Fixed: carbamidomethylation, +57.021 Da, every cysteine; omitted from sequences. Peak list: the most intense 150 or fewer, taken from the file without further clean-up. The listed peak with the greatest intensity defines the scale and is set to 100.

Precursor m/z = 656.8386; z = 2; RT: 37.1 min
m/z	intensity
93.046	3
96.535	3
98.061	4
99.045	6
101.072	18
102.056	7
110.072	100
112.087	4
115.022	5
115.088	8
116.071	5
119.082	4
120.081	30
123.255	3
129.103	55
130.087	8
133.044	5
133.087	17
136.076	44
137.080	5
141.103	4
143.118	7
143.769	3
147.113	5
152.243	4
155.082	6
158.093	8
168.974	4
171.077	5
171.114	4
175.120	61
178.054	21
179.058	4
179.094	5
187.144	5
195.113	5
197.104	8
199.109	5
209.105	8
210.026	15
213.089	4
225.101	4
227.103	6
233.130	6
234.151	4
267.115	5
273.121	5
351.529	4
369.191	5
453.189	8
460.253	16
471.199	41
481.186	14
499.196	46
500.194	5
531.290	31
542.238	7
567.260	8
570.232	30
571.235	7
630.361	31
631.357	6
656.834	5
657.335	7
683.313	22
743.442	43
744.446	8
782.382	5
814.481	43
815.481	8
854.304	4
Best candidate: [-17.0265]-QYSHALVAGIDR (99%)
Molecular formula: C58H89N17O18
Calculated monoisotopic mass: 1311.6571 Da
Precursor mass error: +4.2 ppm
Cleavages seen: 6 of 11
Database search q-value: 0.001
Explained peaks:
mz,ion
101.072,imm Q
110.072,imm H
112.087,imm R-NH3
136.076,imm Y
137.080,imm Y 13C
143.118,VA-CO internal
158.093,y1-NH3
171.114,VA internal
175.120,y1
197.104,SH-CO internal
209.105,HA internal
225.101,SH internal
273.121,y2-NH3
460.253,y4
471.199,a4
481.186,b4-H2O
499.196,b4
531.290,y5
542.238,a5
570.232,b5
571.235,b5 13C
630.361,y6
656.834,precursor^2
657.335,precursor^2 13C
683.313,b6
743.442,y7
744.446,y7 13C
782.382,b7
814.481,y8
815.481,y8 13C

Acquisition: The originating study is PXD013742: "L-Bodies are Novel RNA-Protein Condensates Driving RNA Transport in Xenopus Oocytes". The sample was prepared from Xenopus laevis. Sample conditions: material: oocyte lysate, cross-linked, size-exclusion void-volume fractions; time: stage II oocyte; treatment: control IgG immunoprecipitation. The peptides result from digestion with trypsin. For these measurements the instrument was Q Exactive.